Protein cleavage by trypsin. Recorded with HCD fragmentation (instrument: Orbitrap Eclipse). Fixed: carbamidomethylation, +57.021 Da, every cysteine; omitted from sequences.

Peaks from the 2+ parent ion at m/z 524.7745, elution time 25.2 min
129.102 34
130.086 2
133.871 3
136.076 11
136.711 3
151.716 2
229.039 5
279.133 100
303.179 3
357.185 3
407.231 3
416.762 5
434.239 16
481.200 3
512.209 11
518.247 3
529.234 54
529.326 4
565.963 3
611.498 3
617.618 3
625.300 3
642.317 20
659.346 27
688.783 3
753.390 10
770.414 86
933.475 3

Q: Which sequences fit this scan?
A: RAEGDIKPY, probability 99%

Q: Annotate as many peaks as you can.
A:
136.076 → imm. Y
279.133 → y2
357.185 → b3
407.231 → y3
434.239 → b8^2
512.209 → b5-NH3
529.234 → b5
625.300 → b6-NH3
642.317 → b6
753.390 → b7-NH3
770.414 → b7

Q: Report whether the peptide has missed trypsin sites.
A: Missed sites: 1, after R1.